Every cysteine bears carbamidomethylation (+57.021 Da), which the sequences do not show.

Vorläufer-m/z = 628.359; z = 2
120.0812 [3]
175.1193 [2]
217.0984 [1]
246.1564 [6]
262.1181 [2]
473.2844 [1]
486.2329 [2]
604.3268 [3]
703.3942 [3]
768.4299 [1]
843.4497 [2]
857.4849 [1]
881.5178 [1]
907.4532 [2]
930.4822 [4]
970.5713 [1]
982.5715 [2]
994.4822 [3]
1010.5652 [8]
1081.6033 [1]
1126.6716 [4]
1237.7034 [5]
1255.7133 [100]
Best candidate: ERIQQLIEAR
Match probability: 99%
Also possible: none close
Formula: C53H94N18O17
Monoisotopic mass: 1254.7044 Da
Explained intensity: 80%
Bond coverage: 6 of 9
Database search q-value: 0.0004
Stretches of unproven order: Q4-I7
Fragment matches:
mz,ion
175.1193,y1
246.1564,y2
857.4849,y7
881.5178,b7
970.5713,y8
982.5715,a8
1010.5652,b8
1081.6033,b9
1126.6716,y9
1255.7133,precursor

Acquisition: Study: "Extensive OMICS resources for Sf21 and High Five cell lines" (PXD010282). The study covers Spodoptera frugiperda and Trichoplusia ni. Conditions of this sample: strain: High Five; material: cells; extract: tryptic peptides, high pH reversed-phase prefractionated; method: MaxQuant Andromeda peak list, HCD FTMS. Proteolysis was carried out with trypsin. Where isotope peaks gave a fragment's charge, it was converted to its singly charged m/z.